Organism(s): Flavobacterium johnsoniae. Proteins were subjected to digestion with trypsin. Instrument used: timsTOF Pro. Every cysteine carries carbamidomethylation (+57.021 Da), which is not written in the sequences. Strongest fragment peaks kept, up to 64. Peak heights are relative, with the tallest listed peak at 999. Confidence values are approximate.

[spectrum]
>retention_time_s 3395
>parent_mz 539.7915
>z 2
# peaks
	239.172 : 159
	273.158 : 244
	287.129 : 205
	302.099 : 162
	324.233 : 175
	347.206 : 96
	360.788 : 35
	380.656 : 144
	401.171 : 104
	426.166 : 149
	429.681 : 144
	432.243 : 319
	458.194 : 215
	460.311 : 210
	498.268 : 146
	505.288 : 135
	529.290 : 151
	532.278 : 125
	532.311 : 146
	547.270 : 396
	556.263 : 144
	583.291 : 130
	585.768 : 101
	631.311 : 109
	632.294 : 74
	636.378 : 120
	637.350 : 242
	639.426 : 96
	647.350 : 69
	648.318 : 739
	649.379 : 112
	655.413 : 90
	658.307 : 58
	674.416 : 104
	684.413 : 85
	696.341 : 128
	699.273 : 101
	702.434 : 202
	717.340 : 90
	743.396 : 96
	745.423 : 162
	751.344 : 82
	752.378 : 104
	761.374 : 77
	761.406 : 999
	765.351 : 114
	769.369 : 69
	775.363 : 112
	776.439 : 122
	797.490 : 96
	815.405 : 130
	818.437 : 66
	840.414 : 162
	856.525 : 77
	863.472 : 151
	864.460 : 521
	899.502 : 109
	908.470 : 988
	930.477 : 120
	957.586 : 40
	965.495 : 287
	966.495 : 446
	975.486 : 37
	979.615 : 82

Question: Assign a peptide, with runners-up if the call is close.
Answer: LGFLTN(deam)GEVK (99%)

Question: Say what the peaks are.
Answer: y7 (761.406) | y8 (908.470) | y6 (648.318) | y5 (547.270) | y4 (432.243) | y9 (965.495) | internal N(deam)GE (302.099) | b5 (532.311) | y7-H2O (743.396)

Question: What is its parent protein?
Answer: Hypothetical lipoprotein (Fjoh_2621, A5FGL7), residues 185 to 194.